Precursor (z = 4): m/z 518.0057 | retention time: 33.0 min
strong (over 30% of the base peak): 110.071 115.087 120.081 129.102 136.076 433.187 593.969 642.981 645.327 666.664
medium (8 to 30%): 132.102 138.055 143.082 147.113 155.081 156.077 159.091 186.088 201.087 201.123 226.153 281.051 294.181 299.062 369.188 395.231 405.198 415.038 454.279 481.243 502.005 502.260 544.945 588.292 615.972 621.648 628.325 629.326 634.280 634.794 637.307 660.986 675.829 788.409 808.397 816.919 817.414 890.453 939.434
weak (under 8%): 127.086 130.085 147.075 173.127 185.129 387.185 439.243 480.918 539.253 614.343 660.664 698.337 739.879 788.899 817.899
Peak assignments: 147.113 y_1+ +K, 294.181 y_2+ +F, 395.231 y_3+ +T, 675.829 y_13++, 739.879 y_14++ +K, 788.409 y_15++ +P, 816.919 y_16++ +G, 544.945 y_16+++, 890.453 y_17++ +F, 593.969 y_17+++, 642.981 y_18+++ +M(+15.99), 666.664 y_19+++ +A, 143.082 b_2+ +AA, 129.102 y_1-H2O+, 130.085 y_1-NH3+, 808.397 y_16-NH3++, 588.292 b_12-H2O++, 115.087 a_2+, 502.005 precursor-CH4SO++++, 127.086 int. GP-CO, 155.081 int. GP, 186.088 int. GGA, 201.087 int. AE, 110.071 immonium H, 120.081 immonium F, 502.260 precursor-CH4SO++++ M+1, 817.414 y_16++ M+1
Candidate: AAM(+15.99)FGPKGFGRGGAESHTFK
ID confidence: near certain
Calculated monoisotopic mass: 2067.9949 Da; Precursor error: -0.6 ppm; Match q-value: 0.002; Protein: Cysteine-rich protein 1 (CRIP1, P50238); Protein's organism: Homo sapiens; Observed mass: 2067.994 Da; Order not shown by the fragments: G8-H17

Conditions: Species in the dataset: Escherichia coli and Homo sapiens. Sample details: strain: A549; material: cells. The samples were not digested with a protease. These are HCD spectra acquired on Orbitrap Exploris 480.